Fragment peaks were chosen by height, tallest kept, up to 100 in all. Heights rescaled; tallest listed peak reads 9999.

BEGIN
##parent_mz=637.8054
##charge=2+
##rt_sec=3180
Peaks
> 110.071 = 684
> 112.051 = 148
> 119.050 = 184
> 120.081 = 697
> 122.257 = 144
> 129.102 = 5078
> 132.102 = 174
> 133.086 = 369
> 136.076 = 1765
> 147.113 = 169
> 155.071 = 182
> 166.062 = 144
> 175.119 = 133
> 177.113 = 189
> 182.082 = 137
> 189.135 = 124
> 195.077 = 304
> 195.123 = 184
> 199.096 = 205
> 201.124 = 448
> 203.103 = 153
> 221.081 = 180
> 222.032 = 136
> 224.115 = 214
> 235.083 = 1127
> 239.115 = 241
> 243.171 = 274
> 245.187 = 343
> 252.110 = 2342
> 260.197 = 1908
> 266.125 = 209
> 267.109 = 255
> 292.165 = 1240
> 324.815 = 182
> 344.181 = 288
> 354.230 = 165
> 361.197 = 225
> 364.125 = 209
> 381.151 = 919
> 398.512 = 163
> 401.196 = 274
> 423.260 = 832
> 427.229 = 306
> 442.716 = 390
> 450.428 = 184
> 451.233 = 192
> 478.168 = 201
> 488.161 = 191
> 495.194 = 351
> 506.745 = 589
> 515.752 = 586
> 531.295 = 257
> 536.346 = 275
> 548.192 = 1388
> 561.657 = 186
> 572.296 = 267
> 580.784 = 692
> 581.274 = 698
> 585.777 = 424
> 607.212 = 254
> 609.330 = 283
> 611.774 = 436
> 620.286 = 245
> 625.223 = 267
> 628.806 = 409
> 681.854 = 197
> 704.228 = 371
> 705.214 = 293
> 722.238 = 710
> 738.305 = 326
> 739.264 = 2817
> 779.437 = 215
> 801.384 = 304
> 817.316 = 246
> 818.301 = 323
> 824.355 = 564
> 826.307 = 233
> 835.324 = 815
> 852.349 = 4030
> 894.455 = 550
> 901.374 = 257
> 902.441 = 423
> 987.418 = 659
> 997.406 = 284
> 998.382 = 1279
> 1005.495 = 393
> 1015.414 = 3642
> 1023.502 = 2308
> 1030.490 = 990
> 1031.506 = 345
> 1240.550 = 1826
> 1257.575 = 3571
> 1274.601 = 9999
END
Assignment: NHENEDIYKL, 99%
Chemical formula: C55H83N15O20; Intensity explained: 61%; Cleavages seen: 8 of 9; Protein: Importin subunit alpha-3 (KPNA4, O00629); Taxon: Homo sapiens; Measured neutral mass: 1273.596 Da; Order not fixed by the main ion series: E5-D6
Fragment annotation: 110.07 imm H | 132.10 y1+ | 136.08 imm Y | 224.12 a2+ | 235.08 b2-NH3+ | 239.12 int(HE-CO) | 243.17 y2-NH3+ | 252.11 b2+ | 260.20 y2+ | 267.11 int(HE) | 292.17 int(YK) | 364.13 b3-NH3+ | 381.15 b3+ | 423.26 y3+ | 478.17 b4-NH3+ | 488.16 int(ENED) | 495.19 b4+ | 536.35 y4+ | 580.78 y9++ | 607.21 b5-NH3+ | 628.81 precursor-H2O++ | 722.24 b6-NH3+ | 739.26 b6+ | 824.36 a7+ | 835.32 b7-NH3+ | 852.35 b7+ | 894.46 y7+ | 987.42 a8+ | 997.41 b8-H2O+ | 998.38 b8-NH3+ | 1005.50 y8-H2O+ | 1015.41 b8+ | 1023.50 y8+ | 1274.60 precursor+

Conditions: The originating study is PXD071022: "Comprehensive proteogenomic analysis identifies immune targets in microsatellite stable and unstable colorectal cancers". The sample was obtained from Homo sapiens. Conditions of this sample: material: primary tumor tissue (colon); clinical group: colorectal adenocarcinoma; extract: HLA class I peptides (W6/32 immunoprecipitation). Note that the peptides were measured with no protease digestion. The instrument in this experiment was Orbitrap Ascend.